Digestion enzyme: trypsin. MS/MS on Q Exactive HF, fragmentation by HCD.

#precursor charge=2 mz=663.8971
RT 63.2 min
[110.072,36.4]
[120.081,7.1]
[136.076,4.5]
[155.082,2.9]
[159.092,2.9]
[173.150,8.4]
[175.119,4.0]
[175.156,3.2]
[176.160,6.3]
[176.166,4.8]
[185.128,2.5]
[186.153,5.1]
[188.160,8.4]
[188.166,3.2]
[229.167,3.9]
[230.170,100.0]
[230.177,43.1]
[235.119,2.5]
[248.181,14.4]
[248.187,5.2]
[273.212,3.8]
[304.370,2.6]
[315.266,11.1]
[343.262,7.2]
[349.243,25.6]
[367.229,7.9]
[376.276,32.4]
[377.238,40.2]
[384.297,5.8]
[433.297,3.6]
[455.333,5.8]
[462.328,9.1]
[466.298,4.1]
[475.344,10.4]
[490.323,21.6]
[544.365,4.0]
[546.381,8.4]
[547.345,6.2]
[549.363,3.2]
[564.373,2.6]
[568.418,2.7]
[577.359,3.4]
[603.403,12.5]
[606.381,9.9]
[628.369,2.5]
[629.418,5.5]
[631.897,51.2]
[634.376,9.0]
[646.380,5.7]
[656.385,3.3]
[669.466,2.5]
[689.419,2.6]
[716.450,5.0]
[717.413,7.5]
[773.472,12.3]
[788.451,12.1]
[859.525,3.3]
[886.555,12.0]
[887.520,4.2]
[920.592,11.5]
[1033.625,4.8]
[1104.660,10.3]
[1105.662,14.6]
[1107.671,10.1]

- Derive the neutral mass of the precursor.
  M = (m/z − 1.00728) × 2 = 1325.780 Da.

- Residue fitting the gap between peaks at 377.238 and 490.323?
  Peak-to-peak difference 113.085; matches leucine or isoleucine (L/I), residue mass 113.084.

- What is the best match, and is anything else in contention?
  (+229.16)-FLGSM(+15.99)AVK(+229.16) (firm)

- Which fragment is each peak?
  {"230.17": "intact tag", "631.90": "p-CH4SO²⁺", "377.24": "b1", "376.28": "y1", "349.24": "a1", "490.32": "b2", "773.47": "y6-CH4SO", "788.45": "b6-CH4SO", "886.56": "y7-CH4SO", "475.34": "y2", "606.38": "a4", "462.33": "a2", "634.38": "b4", "546.38": "y3", "717.41": "b5-CH4SO", "120.08": "F immonium", "547.35": "b3", "629.42": "y4-CH4SO", "716.45": "y5-CH4SO", "887.52": "b7-CH4SO"}

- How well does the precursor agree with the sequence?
  Computed m/z 663.8964, giving +1.0 ppm error.

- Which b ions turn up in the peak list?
  b1, b2, b3 and b4.